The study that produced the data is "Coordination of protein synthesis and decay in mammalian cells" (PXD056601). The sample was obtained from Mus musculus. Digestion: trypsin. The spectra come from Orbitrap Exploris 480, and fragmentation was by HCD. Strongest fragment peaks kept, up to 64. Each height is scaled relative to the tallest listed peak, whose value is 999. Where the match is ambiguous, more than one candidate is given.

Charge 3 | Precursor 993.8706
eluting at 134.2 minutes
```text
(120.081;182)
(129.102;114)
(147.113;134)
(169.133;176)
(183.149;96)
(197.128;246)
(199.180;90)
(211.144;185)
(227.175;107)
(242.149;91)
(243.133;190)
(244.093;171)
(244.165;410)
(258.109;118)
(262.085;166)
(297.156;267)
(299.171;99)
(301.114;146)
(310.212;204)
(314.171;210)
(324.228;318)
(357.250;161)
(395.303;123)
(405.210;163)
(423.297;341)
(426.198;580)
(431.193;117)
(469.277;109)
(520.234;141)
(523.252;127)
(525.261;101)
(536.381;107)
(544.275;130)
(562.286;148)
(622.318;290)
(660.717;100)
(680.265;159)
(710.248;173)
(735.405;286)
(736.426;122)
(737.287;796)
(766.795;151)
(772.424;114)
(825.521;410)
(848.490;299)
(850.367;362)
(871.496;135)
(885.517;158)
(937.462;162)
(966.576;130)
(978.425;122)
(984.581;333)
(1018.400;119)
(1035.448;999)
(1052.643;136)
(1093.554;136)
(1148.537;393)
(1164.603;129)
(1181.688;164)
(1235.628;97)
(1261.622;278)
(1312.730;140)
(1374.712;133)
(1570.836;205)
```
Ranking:
- IEAFTPLLVPAQEPVILLGQIGC(+57.02)DSNGK (0.99)
Mods: carbamidomethylation on C23 | Molecular formula: C134H219N33O41S | Calculated monoisotopic mass: 2978.5787 Da | Cleavages seen: 18 of 27 | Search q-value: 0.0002 | Protein match: DNA polymerase alpha subunit B (Pola2, P33611) | Residues: 237-264 | Protein's organism: Mus musculus
Ions assigned: 120.081: F immonium | 129.102: y1-H2O | 147.113: y1 | 169.133: int VP-CO | 183.149: int PL-CO | 197.128: int VP | 199.180: int LL-CO | 211.144: int PL | 227.175: int LL | 242.149: int QI | 243.133: b2 | 258.109: int QE | 297.156: int PAQ | 299.171: int LGQ | 310.212: int LVP | 314.171: b3 | 324.228: int PLL | 405.210: y4 | 423.297: int PLLV | 426.198: int PAQE | 520.234: y5 | 523.252: int PAQEP | 536.381: int PVILL | 544.275: b5-H2O | 562.286: b5 | 622.318: y12-H2O++ | 680.265: y6 | 737.287: y7 | 772.424: b7 | 850.367: y8 | 885.517: b8 | 966.576: b9-H2O | 978.425: y9 | 984.581: b9 | 1035.448: y10 | 1148.537: y11 | 1261.622: y12 | 1374.712: y13 | 1570.836: y15